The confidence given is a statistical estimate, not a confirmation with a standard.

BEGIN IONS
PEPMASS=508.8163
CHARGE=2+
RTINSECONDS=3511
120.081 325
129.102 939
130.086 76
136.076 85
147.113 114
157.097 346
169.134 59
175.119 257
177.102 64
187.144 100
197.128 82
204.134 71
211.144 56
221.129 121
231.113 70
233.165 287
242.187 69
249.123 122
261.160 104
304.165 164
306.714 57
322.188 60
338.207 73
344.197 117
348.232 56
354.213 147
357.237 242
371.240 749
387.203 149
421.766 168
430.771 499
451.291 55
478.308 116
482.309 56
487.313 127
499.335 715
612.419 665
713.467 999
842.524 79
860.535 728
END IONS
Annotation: 175.119 is y(1) +R; 371.240 is y(3) +PV; 499.335 is y(4) +K; 612.419 is y(5) +L; 306.714 is y(5)++; 713.467 is y(6) +T; 357.237 is y(6)++; 860.535 is y(7) +F; 430.771 is y(7)++; 157.097 is b(1) +(carb)-I; 304.165 is b(2) +F; 354.213 is y(3)-NH3; 482.309 is y(4)-NH3; 348.232 is y(6)-H2O++; 387.203 is b(3)-H2O; 129.102 is a(1); 169.134 is int PV-CO; 197.128 is int PV; 221.129 is int FT-CO; 231.113 is int FT-H2O; 242.187 is int LK; 249.123 is int FT; 120.081 is imm(F)
Match: (carb)-IFTLKPVR
Posterior probability: 0.99
Formula: C48H81N13O11 | Mass error: +0.2 ppm | From protein: Nucleoporin SEH1 (SEH1L, Q96EE3) | Protein's organism: Homo sapiens

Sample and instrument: Material from Homo sapiens was analysed. Recorded for this sample: clinical group: histologically normal; time: adult; material: CD4+ T cells; extract: basic reversed-phase peptide fractionation; method: basic reversed-phase fractionation, LTQ Orbitrap Elite; fraction: 03. Digestion protease: trypsin. Fragmentation mode: HCD.